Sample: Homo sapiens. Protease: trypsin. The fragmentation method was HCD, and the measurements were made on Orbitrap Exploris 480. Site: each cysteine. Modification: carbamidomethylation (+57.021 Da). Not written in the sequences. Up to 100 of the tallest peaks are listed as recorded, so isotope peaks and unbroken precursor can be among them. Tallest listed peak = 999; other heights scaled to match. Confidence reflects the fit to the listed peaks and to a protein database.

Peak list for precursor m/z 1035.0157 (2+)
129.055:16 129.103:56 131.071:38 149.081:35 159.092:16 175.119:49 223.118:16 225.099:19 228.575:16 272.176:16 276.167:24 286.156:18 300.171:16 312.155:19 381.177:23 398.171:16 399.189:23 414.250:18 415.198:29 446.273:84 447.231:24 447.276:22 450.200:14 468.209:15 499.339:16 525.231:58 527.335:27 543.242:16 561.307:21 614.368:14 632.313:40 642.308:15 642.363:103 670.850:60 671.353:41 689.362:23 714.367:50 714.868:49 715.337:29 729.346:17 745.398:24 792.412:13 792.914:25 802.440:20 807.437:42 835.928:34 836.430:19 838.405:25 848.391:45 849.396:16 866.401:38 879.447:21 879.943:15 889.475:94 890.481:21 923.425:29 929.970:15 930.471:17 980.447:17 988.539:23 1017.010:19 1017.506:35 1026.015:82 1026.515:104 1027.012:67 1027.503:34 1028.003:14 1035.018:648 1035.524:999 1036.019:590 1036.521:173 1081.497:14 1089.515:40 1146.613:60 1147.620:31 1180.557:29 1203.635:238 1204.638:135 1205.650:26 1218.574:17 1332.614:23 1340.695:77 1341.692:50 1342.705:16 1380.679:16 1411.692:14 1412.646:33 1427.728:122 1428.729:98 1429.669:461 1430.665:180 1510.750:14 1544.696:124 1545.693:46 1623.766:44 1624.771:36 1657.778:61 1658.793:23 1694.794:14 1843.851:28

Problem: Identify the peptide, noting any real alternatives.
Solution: (-17.03)-QVTSSGVSHGGTVSLQDAVTR - 0.99

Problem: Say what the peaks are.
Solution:
1035.524: parent++ M+1
1035.018: parent++
1036.019: parent++ M+2
1203.635: y12
1036.521: parent++ M+3
1204.638: y12 M+1
1427.728: y14
1026.515: parent-H2O++ M+1
1428.729: y14 M+1
889.475: y8
446.273: y4
1026.015: parent-H2O++
1340.695: y13
1027.012: parent-H2O++ M+2
1146.613: y11
670.850: y13++
525.231: b6-H2O
1341.692: y13 M+1
714.367: y14++
714.868: y14++ M+1
175.119: y1
848.391: b9-H2O
1623.766: b17
671.353: y13++ M+1
866.401: b9
1624.771: b17 M+1
835.928: y17++
1147.620: y11 M+1
923.425: b10
1180.557: b13
1205.650: y12 M+2
792.914: y16++ M+1
838.405: a9
276.167: y2
381.177: b4-H2O
399.189: b4
988.539: y9
689.362: y6
447.276: y4 M+1
879.447: y18++
890.481: y8 M+1
802.440: y7
836.430: y17++ M+1
225.099: int(SH)
312.155: b3
729.346: b8
930.471: y19++ M+1
980.447: b11
849.396: b9-H2O M+1
543.242: b6
1380.679: b15
1342.705: y13 M+2
468.209: b5-H2O
642.308: b7
879.943: y18++ M+1
929.970: y19++
1081.497: b12
1694.794: b18
792.412: y16++

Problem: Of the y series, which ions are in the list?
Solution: y1, y2, y4, y6, y7, y8, y9, y11, y12, y13, y14, y16, y17, y18 and y19.

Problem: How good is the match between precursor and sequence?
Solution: Calculation gives m/z 1035.0165, hence an error of -0.8 ppm.